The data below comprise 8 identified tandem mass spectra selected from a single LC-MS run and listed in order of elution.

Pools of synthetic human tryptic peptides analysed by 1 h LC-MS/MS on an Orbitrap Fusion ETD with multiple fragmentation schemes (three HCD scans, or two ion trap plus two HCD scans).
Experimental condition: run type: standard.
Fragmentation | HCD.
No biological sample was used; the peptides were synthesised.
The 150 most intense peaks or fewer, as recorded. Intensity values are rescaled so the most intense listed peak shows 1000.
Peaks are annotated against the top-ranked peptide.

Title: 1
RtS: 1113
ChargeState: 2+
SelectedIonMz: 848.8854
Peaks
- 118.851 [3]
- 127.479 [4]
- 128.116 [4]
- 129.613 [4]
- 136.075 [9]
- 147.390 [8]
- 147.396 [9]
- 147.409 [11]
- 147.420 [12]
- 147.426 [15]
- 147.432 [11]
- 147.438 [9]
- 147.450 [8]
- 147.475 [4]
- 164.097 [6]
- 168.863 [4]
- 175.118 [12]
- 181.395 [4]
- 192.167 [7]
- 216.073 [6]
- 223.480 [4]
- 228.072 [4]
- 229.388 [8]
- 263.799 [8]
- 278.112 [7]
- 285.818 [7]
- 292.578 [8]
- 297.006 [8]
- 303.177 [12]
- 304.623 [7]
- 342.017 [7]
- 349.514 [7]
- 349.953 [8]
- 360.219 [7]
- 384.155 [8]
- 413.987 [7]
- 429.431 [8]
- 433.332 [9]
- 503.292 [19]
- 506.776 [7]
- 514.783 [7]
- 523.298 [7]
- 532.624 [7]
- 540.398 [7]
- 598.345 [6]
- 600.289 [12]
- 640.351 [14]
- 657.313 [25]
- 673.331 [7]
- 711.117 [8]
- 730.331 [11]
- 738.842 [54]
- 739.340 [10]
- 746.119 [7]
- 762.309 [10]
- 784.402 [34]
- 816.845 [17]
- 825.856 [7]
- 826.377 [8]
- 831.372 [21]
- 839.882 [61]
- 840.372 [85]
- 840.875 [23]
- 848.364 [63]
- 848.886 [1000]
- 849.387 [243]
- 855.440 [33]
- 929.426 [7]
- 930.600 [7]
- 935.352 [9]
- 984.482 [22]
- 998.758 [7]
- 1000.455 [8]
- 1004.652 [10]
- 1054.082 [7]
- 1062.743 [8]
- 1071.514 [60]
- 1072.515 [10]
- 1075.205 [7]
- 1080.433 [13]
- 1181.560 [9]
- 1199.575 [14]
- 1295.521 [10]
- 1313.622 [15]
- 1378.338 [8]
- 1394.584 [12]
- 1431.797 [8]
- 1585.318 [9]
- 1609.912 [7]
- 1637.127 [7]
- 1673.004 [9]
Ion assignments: 136.075 imm. Y, 175.118 y1, 278.112 internal YN, 303.177 y2, 384.155 b3, 503.292 y4, 600.289 y11^2, 640.351 y5, 657.313 y12^2, 730.331 y13-NH3^2, 738.842 y13^2, 739.340 y13^2+i, 784.402 y7, 839.882 p-H2O^2, 840.372 p-NH3^2, 840.875 p-NH3^2+i, 848.886 p^2, 849.387 p^2+i, 855.440 y8, 984.482 y9, 1071.514 y10, 1072.515 y10+i, 1181.560 y11-H2O, 1199.575 y11, 1295.521 b12, 1313.622 y12, 1394.584 b13
Proposed sequence: GYYNQSEAGSHTVQR
Confidence in the match: 99%

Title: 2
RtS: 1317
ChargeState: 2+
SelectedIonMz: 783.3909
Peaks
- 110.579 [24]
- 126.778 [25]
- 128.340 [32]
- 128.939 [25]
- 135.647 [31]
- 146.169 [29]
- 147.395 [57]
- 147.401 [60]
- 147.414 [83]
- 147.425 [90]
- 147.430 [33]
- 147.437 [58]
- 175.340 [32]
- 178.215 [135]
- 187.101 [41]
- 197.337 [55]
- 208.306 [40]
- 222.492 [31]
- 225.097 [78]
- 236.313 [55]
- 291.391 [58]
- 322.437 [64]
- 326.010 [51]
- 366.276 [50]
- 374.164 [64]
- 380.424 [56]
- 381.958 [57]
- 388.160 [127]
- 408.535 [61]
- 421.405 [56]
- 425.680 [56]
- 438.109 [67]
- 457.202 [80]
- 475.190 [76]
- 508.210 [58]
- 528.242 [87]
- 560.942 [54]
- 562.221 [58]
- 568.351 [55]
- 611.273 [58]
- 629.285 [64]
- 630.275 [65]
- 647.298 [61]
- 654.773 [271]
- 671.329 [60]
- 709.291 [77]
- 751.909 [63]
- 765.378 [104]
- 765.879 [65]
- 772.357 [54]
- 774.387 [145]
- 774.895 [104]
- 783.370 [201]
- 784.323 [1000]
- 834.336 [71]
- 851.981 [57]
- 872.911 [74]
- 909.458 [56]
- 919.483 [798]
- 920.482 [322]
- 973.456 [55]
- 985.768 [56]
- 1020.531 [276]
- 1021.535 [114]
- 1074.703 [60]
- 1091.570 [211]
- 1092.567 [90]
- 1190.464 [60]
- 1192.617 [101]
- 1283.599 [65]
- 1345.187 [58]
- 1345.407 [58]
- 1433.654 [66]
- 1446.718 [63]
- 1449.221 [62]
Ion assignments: 374.164 b4, 457.202 b5-H2O, 528.242 b6-H2O, 629.285 b7-H2O, 630.275 b7-NH3, 647.298 b7, 774.387 p-H2O^2, 774.895 p-H2O^2+i, 919.483 y9, 920.482 y9+i, 1020.531 y10, 1021.535 y10+i, 1091.570 y11, 1092.567 y11+i, 1192.617 y12
Proposed sequence: ATNSTATPSSTLGTTR
Confidence in the match: 90%

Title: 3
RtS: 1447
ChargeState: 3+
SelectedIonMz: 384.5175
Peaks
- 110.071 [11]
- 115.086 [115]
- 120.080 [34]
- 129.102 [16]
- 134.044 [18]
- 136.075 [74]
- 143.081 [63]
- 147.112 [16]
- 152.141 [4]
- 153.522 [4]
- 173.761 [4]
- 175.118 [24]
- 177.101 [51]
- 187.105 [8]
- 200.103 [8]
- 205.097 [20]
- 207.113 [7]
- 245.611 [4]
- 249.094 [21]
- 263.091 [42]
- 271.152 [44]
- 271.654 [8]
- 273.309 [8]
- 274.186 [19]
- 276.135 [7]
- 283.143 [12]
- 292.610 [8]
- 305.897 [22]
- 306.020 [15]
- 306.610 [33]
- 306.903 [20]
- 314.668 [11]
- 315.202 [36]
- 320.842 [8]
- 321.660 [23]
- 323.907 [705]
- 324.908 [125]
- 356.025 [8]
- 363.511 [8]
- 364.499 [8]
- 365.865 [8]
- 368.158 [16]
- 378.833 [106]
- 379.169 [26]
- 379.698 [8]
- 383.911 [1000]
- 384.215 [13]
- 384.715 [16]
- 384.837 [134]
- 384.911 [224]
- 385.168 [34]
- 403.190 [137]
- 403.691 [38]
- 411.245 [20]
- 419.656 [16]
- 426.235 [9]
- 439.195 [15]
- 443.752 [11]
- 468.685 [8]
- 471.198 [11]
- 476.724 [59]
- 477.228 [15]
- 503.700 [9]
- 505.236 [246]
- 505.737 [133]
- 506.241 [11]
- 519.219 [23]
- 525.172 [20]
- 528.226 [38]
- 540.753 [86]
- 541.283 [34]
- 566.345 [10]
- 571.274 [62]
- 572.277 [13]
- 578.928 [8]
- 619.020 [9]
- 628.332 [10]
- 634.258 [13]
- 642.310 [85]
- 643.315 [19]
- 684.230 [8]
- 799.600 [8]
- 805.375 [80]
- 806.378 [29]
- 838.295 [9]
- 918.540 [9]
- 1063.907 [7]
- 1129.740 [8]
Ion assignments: 110.071 imm. H, 115.086 a2, 120.080 imm. F, 136.075 imm. Y, 143.081 b2, 175.118 y1, 177.101 internal GF-CO, 200.103 b3, 205.097 internal GF, 274.186 y2, 276.135 internal AGF, 321.660 y5^2, 368.158 internal GFY, 403.190 y6^2, 403.691 y6^2+i, 411.245 y3, 439.195 internal AGFY, 476.724 y7^2, 477.228 y7^2+i, 505.236 y8^2, 505.737 y8^2+i, 506.241 y8^2+2i, 540.753 y9^2, 571.274 y4, 572.277 y4+i, 642.310 y5, 643.315 y5+i, 805.375 y6, 806.378 y6+i
Proposed sequence: AAGFYAC(+57.02)HVR
Confidence in the match: 99%

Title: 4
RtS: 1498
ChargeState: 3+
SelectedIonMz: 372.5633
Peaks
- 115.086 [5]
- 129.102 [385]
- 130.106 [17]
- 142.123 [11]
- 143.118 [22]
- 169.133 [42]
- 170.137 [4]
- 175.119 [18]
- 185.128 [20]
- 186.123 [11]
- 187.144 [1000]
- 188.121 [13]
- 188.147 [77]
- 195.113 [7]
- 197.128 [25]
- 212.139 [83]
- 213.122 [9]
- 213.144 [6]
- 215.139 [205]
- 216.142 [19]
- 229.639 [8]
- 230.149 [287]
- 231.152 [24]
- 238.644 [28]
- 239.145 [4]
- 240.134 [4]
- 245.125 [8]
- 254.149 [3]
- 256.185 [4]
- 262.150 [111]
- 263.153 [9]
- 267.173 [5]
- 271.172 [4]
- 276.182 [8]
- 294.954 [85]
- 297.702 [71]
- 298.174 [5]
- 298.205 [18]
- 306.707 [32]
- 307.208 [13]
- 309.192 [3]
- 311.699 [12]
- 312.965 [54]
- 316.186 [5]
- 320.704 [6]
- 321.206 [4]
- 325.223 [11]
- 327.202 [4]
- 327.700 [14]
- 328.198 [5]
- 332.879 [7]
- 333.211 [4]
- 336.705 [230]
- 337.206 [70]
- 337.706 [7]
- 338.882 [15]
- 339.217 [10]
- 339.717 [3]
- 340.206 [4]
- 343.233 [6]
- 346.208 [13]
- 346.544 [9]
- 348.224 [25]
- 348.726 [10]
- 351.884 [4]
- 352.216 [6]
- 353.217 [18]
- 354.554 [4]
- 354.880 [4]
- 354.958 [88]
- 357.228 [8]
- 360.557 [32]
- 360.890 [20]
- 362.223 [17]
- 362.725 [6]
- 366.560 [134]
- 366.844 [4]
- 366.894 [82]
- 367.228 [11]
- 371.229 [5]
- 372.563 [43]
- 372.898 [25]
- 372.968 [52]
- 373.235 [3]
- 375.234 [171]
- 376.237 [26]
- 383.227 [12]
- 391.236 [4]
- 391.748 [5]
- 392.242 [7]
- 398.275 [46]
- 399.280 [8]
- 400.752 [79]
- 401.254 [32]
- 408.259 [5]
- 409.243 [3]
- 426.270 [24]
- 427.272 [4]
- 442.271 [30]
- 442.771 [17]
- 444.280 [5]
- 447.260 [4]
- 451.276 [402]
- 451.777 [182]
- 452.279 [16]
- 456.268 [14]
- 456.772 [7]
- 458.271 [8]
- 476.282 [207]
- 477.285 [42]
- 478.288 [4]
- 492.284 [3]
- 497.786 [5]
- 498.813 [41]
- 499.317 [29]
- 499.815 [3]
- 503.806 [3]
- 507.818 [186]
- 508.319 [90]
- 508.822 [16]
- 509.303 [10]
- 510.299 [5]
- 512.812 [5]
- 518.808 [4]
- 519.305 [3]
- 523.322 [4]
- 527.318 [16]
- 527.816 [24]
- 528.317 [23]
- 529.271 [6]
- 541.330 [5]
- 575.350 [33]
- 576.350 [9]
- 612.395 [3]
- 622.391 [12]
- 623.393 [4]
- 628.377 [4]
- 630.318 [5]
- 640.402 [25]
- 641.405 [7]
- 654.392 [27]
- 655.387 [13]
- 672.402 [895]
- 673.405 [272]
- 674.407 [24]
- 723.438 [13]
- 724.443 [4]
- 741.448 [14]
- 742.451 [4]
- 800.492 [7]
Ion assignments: 175.119 y1, 187.144 a2, 188.121 y3^2, 188.147 a2+i, 197.128 b2-H2O, 212.139 internal TK-H2O, 213.144 internal TK-H2O+i, 215.139 b2, 216.142 b2+i, 229.639 y4-H2O^2, 230.149 internal TK, 231.152 internal TK+i, 238.644 y4^2, 239.145 y4^2+i, 245.125 y2-NH3, 262.150 y2, 263.153 y2+i, 271.172 b5^2, 298.174 b3-H2O, 309.192 internal TKP-H2O, 311.699 b6-H2O^2, 316.186 b3, 320.704 b6^2, 321.206 b6^2+i, 325.223 internal KPV, 327.202 internal TKP, 327.700 y6-H2O^2, 328.198 y6-H2O^2+i, 336.705 y6^2, 337.206 y6^2+i, 337.706 y6^2+2i, 338.882 y9^3, 339.217 y9^3+i, 343.233 internal LTK, 362.223 b7-H2O^2, 362.725 b7-H2O^2+i, 366.560 p-H2O^3, 366.894 p-H2O^3+i, 367.228 p-H2O^3+2i, 372.563 p^3, 372.898 p^3+i, 373.235 p^3+2i, 375.234 y3, 376.237 y3+i, 391.748 y7-H2O^2, 392.242 y7-NH3^2, 400.752 y7^2, 401.254 y7^2+i, 426.270 b4-H2O, 427.272 b4-H2O+i, 442.271 y8-H2O^2, 442.771 y8-H2O^2+i, 444.280 b4, 451.276 y8^2, 451.777 y8^2+i, 452.279 y8^2+2i, 458.271 y4-H2O, 476.282 y4, 477.285 y4+i, 478.288 y4+2i, 498.813 y9-H2O^2, 499.317 y9-H2O^2+i, 499.815 y9-H2O^2+2i, 507.818 y9^2, 508.319 y9^2+i, 508.822 y9^2+2i, 523.322 b5-H2O, 541.330 b5, 575.350 y5, 576.350 y5+i, 622.391 b6-H2O, 623.393 b6-H2O+i, 640.402 b6, 641.405 b6+i, 654.392 y6-H2O, 672.402 y6, 673.405 y6+i, 674.407 y6+2i, 723.438 b7-H2O, 724.443 b7-H2O+i, 741.448 b7, 742.451 b7+i, 800.492 y7
Proposed sequence: TLTKPVTLSR
Confidence in the match: 99%

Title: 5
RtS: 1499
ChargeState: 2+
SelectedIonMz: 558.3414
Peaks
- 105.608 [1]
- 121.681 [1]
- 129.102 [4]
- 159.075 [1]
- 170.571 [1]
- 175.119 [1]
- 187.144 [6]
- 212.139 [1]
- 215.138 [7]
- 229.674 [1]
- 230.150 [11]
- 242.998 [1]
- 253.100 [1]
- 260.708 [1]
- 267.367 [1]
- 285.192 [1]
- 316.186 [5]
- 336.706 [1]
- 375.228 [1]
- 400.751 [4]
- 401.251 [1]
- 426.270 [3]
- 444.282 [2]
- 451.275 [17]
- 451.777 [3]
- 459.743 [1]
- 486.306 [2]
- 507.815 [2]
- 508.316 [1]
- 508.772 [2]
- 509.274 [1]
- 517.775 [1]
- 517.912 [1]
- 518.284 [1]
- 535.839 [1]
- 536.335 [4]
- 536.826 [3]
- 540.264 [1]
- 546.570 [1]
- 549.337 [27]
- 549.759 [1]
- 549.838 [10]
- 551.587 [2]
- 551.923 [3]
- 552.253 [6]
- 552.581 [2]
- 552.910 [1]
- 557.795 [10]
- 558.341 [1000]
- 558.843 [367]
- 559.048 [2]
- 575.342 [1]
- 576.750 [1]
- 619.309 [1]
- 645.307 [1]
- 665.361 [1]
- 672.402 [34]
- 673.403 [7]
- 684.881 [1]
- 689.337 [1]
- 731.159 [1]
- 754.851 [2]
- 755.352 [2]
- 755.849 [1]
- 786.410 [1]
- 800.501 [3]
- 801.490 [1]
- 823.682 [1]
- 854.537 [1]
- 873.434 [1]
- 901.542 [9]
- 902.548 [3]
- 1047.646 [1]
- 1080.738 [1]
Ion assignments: 175.119 y1, 187.144 a2, 212.139 internal TK-H2O, 215.138 b2, 230.150 internal TK, 316.186 b3, 336.706 y6^2, 375.228 y3, 400.751 y7^2, 401.251 y7^2+i, 426.270 b4-H2O, 444.282 b4, 451.275 y8^2, 451.777 y8^2+i, 507.815 y9^2, 508.316 y9^2+i, 549.337 p-H2O^2, 549.838 p-H2O^2+i, 558.341 p^2, 558.843 p^2+i, 575.342 y5, 672.402 y6, 673.403 y6+i, 800.501 y7, 854.537 b8, 901.542 y8, 902.548 y8+i
Proposed sequence: TLTKPVTLSR
Confidence in the match: 99%

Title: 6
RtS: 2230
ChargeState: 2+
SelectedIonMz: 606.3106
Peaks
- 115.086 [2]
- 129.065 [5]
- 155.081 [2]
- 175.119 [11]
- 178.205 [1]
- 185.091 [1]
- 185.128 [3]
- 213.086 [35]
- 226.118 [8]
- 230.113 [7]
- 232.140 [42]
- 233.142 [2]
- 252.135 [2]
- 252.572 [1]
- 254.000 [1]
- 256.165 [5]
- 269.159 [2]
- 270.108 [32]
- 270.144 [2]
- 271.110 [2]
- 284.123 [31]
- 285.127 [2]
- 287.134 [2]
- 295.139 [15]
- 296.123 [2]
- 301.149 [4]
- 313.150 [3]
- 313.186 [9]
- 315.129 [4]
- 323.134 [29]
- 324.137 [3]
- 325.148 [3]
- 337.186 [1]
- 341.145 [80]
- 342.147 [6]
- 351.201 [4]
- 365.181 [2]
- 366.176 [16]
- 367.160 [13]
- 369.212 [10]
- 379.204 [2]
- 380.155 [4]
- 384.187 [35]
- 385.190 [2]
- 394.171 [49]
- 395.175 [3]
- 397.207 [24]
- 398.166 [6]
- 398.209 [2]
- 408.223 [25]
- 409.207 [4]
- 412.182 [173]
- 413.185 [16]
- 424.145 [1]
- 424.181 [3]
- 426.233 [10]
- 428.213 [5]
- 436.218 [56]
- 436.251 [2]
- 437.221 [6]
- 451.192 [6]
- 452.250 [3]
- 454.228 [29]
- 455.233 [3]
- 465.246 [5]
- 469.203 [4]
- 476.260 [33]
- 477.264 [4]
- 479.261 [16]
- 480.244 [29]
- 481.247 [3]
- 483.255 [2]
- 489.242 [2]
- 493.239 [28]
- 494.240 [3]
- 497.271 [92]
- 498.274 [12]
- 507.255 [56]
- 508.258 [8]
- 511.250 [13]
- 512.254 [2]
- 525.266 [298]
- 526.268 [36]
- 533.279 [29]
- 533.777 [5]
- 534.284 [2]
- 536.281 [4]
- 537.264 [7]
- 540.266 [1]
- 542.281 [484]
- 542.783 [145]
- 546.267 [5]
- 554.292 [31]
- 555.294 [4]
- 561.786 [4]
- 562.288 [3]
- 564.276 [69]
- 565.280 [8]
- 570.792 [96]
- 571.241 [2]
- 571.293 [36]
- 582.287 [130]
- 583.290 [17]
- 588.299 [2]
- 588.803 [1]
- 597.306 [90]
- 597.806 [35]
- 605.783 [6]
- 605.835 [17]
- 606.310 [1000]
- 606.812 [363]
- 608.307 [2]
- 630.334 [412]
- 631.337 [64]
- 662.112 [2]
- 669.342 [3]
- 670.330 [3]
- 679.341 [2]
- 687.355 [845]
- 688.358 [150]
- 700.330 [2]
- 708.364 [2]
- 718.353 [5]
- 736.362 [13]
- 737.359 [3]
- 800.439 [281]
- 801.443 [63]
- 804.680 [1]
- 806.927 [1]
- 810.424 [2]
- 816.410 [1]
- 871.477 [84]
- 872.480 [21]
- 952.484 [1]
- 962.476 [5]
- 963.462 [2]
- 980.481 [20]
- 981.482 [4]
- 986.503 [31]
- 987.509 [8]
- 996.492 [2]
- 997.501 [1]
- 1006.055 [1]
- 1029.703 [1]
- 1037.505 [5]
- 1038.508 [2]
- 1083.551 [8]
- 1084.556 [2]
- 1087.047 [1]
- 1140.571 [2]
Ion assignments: 129.065 b2, 155.081 internal GP, 175.119 y1, 185.091 internal PD-CO, 185.128 internal AL, 213.086 internal PD, 226.118 b3, 232.140 y2, 233.142 y2+i, 252.135 internal PGP, 270.108 internal GPD, 271.110 internal GPD+i, 284.123 internal PDA, 285.127 internal PDA+i, 313.150 a4, 323.134 b4-H2O, 324.137 b4-H2O+i, 341.145 b4, 342.147 b4+i, 379.204 y3, 384.187 a5, 385.190 a5+i, 394.171 b5-H2O, 395.175 b5-H2O+i, 397.207 internal PDAL, 398.209 internal PDAL+i, 412.182 b5, 413.185 b5+i, 454.228 internal PDALG, 455.233 internal PDALG+i, 476.260 y4, 477.264 y4+i, 497.271 a6, 498.274 a6+i, 507.255 b6-H2O, 508.258 b6-H2O+i, 525.266 b6, 526.268 b6+i, 533.279 y5, 534.284 y5+i, 542.281 y11^2, 542.783 y11^2+i, 554.292 a7, 555.294 a7+i, 561.786 y12-H2O^2, 562.288 y12-H2O^2+i, 564.276 b7-H2O, 565.280 b7-H2O+i, 570.792 y12^2, 571.293 y12^2+i, 582.287 b7, 583.290 b7+i, 597.306 p-H2O^2, 597.806 p-H2O^2+i, 606.310 p^2, 606.812 p^2+i, 630.334 y6, 631.337 y6+i, 670.330 y7-NH3, 679.341 b8, 687.355 y7, 688.358 y7+i, 708.364 a9, 718.353 b9-H2O, 736.362 b9, 737.359 b9+i, 800.439 y8, 801.443 y8+i, 871.477 y9, 872.480 y9+i, 952.484 a11, 962.476 b11-H2O, 980.481 b11, 981.482 b11+i, 986.503 y10, 987.509 y10+i, 1037.505 b12, 1038.508 b12+i, 1083.551 y11, 1084.556 y11+i, 1140.571 y12
Proposed sequence: AGPDALGPGPFGR
Confidence in the match: 99%

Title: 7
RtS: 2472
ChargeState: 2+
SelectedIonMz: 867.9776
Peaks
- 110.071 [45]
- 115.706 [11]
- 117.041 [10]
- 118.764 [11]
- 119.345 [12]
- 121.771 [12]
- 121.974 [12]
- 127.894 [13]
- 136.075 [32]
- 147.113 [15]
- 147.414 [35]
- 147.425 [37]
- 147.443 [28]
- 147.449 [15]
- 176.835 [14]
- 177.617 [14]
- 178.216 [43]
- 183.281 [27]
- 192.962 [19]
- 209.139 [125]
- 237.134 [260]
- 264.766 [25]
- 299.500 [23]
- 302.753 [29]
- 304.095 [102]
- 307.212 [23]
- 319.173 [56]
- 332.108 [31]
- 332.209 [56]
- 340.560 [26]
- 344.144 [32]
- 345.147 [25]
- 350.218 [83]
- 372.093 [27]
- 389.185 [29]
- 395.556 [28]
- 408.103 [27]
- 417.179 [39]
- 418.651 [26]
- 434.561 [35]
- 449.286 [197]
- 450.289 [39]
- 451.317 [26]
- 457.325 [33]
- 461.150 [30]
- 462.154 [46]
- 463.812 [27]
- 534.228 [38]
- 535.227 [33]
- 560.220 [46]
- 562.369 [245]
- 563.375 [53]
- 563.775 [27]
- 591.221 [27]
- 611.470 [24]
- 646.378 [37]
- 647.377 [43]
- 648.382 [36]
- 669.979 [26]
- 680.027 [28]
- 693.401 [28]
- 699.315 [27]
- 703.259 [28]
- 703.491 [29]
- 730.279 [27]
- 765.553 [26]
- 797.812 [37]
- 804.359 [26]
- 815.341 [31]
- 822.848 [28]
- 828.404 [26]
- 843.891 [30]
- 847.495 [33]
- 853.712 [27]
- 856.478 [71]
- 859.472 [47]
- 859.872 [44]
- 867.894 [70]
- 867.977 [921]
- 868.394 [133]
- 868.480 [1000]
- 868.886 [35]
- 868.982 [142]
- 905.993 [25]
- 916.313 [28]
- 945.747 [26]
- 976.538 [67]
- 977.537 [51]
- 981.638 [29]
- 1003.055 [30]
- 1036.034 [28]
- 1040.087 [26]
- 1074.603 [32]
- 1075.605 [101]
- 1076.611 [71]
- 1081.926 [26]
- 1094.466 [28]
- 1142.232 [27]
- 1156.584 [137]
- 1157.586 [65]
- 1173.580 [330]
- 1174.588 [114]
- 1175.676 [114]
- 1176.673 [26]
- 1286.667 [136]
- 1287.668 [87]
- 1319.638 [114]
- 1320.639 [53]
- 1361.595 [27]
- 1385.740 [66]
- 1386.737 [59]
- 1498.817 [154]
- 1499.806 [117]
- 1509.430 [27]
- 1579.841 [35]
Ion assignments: 110.071 imm. H, 209.139 a2, 237.134 b2, 319.173 y3, 332.209 b3-H2O, 350.218 b3, 449.286 b4, 450.289 b4+i, 562.369 b5, 563.375 b5+i, 867.977 p^2, 868.480 p^2+i, 868.982 p^2+2i, 1173.580 y11, 1174.588 y11+i, 1286.667 y12, 1287.668 y12+i, 1385.740 y13, 1386.737 y13+i, 1498.817 y14
Proposed sequence: HVLVLPNNSITLDGSR
Confidence in the match: 90%

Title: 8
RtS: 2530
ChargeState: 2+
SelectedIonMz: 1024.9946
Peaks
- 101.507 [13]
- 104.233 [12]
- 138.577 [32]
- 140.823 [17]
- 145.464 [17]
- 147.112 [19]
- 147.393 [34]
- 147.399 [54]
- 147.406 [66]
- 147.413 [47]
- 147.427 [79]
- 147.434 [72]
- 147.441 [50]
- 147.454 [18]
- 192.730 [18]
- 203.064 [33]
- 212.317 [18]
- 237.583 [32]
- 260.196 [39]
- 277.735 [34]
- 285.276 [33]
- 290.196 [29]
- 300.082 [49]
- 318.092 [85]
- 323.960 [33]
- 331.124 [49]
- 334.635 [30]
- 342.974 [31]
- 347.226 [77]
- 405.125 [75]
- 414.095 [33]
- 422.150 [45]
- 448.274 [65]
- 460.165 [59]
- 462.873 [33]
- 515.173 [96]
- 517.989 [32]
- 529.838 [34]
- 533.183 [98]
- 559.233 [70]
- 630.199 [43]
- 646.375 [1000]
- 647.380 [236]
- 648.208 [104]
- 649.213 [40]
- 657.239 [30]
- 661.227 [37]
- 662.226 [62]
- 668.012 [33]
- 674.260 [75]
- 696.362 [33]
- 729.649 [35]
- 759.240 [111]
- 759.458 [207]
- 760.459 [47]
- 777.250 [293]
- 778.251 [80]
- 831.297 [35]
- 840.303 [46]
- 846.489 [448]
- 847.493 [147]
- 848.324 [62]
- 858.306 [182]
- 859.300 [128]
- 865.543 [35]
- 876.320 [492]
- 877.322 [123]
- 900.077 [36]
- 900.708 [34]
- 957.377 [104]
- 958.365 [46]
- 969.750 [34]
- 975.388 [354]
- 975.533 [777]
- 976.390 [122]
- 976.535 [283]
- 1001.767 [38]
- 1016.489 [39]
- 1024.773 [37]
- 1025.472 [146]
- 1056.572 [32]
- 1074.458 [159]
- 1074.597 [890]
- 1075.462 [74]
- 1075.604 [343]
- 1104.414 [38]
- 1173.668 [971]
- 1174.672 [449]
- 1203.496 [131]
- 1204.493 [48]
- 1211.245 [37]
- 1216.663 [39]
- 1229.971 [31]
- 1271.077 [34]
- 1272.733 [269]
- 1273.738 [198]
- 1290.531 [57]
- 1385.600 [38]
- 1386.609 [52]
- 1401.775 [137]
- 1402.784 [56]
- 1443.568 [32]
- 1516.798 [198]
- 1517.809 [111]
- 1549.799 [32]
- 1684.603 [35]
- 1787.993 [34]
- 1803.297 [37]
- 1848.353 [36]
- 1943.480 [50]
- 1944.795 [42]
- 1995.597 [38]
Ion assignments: 147.112 y1, 203.064 b2, 260.196 y2, 300.082 b3-H2O, 318.092 b3, 331.124 internal DSQ, 347.226 y3, 405.125 b4, 448.274 y4, 460.165 internal SQDE, 515.173 b5-H2O, 533.183 b5, 630.199 b6-H2O, 646.375 y6, 647.380 y6+i, 648.208 b6, 649.213 b6+i, 759.240 b7-H2O, 759.458 y7, 760.459 y7+i, 777.250 b7, 778.251 b7+i, 846.489 y8, 847.493 y8+i, 848.324 a8, 858.306 b8-H2O, 876.320 b8, 877.322 b8+i, 957.377 b9-H2O, 958.365 b9-NH3, 975.388 b9, 975.533 y9, 976.390 b9+i, 976.535 y9+i, 1016.489 p-NH3^2, 1074.458 b10, 1074.597 y10, 1075.462 b10+i, 1075.604 y10+i, 1173.668 y11, 1174.672 y11+i, 1203.496 b11, 1204.493 b11+i, 1272.733 y12, 1273.738 y12+i, 1290.531 b12, 1385.600 b13-H2O, 1386.609 b13-H2O+i, 1401.775 y13, 1402.784 y13+i, 1516.798 y14, 1517.809 y14+i
Proposed sequence: DSDSQDEVVVESLPTTSIK
Confidence in the match: 99%